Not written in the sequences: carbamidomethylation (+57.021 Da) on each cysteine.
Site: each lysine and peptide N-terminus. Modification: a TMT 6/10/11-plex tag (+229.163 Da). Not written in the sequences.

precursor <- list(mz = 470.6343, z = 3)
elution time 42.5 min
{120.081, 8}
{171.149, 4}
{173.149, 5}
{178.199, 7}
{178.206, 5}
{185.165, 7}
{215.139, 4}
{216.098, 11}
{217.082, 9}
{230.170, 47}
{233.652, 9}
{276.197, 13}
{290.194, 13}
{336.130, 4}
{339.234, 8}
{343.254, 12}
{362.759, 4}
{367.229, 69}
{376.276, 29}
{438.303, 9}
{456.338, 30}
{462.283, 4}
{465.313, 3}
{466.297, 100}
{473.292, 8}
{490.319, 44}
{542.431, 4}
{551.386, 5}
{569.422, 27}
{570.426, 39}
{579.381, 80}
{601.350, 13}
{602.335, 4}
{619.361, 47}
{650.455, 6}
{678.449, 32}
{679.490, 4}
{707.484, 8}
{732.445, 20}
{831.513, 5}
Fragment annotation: y1 +K at 376.276; y2 +N at 490.319; y3 +E at 619.361; y4 +I at 732.445; y5 +V at 831.513; b1 +H at 367.229; b2 +V at 466.297; b2++ at 233.652; b3 +L at 579.381; b3++ at 290.194; b4 +V at 678.449; y2-NH3 at 473.292; y3-H2O at 601.350; y3-NH3 at 602.335; a1 at 339.234; a2 at 438.303; a3 at 551.386; a4 at 650.455; tag ion at 230.170
Best match: HVLVIENK
Reliability: 99%
Chemical formula: C59[13C]8H114N14[15N]2O16; Calculated monoisotopic mass: 1408.8808 Da; Mass error: +0.2 ppm; Bond coverage: 7 of 7; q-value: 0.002; Source protein: Lysosomal alpha-mannosidase (Man2b1, O09159); Species: Mus musculus; Observed mass: 1408.881 Da; Residues whose order the peaks leave open: none

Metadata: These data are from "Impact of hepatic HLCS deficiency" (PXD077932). The analysed material came from Mus musculus. Sample details: run type: fraction series; material: liver; genotype: Hlcs floxed; time: 24 h fasted; tmt mix: eGFP-injected control and iCre-injected Hlcs liver knockout; fraction: 9. Peptides were produced with trypsin as the protease. The instrument was Orbitrap Fusion Lumos, and the fragmentation method was HCD.